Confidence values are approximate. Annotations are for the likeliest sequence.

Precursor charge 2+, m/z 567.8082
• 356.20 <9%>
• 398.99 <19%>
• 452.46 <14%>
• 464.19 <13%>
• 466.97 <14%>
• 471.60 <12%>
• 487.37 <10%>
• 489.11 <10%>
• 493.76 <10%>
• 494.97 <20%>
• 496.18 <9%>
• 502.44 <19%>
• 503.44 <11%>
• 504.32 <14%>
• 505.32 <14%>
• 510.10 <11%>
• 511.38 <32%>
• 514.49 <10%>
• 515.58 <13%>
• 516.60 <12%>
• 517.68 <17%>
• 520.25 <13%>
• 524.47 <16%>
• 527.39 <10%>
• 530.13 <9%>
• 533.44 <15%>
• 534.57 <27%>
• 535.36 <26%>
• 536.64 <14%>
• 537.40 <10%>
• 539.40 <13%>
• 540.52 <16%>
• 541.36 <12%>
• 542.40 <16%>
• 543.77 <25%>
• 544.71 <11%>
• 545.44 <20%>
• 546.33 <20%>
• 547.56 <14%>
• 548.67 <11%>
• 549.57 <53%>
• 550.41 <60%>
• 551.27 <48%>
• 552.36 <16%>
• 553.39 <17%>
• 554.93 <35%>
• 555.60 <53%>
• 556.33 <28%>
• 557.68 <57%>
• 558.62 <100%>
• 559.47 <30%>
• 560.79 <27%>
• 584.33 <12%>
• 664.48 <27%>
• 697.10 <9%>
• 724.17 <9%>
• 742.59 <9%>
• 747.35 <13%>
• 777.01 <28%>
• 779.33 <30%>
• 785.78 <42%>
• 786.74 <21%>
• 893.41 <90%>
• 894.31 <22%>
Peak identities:
  356.20 b3
  464.19 y4
  511.38 y9^2+
  551.27 y5
  552.36 y5 isotope
  558.62 precursor-18^2+
  584.33 b5
  664.48 y6
  779.33 y7
  893.41 y8
  894.31 y8 isotope
Rank 1: LKNDISSTTR [near certain]
Theoretical neutral mass: 1133.6041 Da
Matched intensity: 28%
Bond coverage: 6 of 9
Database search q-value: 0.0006
Protein: GH18 domain-containing protein (KIW84_014136, A0A9D5BMA2)
Position in protein: 172-181
Species: Pisum sativum

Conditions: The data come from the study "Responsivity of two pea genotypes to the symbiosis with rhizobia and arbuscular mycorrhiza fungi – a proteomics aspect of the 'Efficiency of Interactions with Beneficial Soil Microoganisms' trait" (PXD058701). Taxon: Lathyrus oleraceus. Experimental condition: strain: k-3358 (low responsive); material: root; treatment: Rhizobium leguminosarum bv. viciae RCAM 1026 + arbuscular mycorrhizal fungi; time: 4 weeks growth; medium: non-sterile soil. Cleaved with trypsin. Instrument = LTQ Orbitrap; fragmentation = CID. Fragment tolerance: 0.5 m/z.